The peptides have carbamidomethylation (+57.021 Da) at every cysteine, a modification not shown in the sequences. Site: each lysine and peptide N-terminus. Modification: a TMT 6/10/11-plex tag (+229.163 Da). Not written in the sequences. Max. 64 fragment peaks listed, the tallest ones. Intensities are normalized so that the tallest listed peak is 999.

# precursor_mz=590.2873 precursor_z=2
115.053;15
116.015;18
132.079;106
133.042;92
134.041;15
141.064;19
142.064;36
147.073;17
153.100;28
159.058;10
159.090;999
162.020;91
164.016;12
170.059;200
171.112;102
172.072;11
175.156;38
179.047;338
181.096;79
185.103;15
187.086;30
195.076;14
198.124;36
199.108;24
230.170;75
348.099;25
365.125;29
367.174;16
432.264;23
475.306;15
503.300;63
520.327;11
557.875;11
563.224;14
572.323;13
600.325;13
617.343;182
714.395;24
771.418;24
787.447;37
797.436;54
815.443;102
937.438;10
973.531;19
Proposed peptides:
* TTANPTWC - confident
Precursor error: +0.6 ppm; Share of listed intensity explained: 73%; Order not shown by the fragments: T1-T2
What each peak is: 133.042: imm C(cam), 159.090: imm W, 171.112: internal-PT-CO, 179.047: y(1), 181.096: internal-PT-H2O, 199.108: internal-PT, 230.170: cleaved tag, 365.125: y(2), 432.264: b(2), 475.306: a(3), 503.300: b(3), 563.224: y(4), 617.343: b(4), 714.395: b(5), 787.447: a(6), 797.436: b(6)-H2O, 815.443: b(6)

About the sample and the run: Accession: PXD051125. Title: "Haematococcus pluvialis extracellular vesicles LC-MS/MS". Sample details: organism: Haematococcus pluvialis; material: extracellular vesicles from culture medium; treatment: high light (350 µmol/m2/s) and sodium acetate (45 mM) stress; extract: exosome protein extraction kit, tryptic peptides; method: TMT labelling, HPLC fractionation, LC-MS/MS. The proteins were cleaved with trypsin.